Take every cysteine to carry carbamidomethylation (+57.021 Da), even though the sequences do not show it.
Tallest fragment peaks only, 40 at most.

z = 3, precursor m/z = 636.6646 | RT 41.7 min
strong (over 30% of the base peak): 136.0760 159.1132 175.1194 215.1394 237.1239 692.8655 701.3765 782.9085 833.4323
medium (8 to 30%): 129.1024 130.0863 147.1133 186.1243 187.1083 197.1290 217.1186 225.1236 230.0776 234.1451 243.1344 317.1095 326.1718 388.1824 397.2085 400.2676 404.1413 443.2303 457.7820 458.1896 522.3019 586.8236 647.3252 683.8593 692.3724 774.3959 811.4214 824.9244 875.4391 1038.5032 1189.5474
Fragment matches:
- 175.1194: y1 +R
- 400.2676: y6++
- 457.7820: y7++ +D
- 522.3019: y8++ +E
- 586.8236: y9++ +E
- 701.3765: y11++ +QT
- 782.9085: y12++ +Y
- 833.4323: y13++ +T
- 243.1344: b2 +EL
- 692.3724: y11-H2O++
- 692.8655: y11-NH3++
- 774.3959: y12-NH3++
- 824.9244: y13-NH3++
- 225.1236: b2-H2O
- 326.1718: b3-H2O
- 215.1394: a2
- 136.0760: imm(Y)
Candidate: ELTYQTEEDRKNLLR (low); or ELTYQTEEDRKNILR (low)
Mass alone cannot separate the I and L versions.
Observed mass: 1906.972 Da

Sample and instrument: The sample comes from Homo sapiens. Conditions of this sample: clinical group: histologically normal; time: fetal; material: heart; extract: basic reversed-phase peptide fractionation; method: basic reversed-phase fractionation, LTQ Orbitrap Elite; fraction: 11. Protease for the digest: trypsin. Dissociation method: HCD.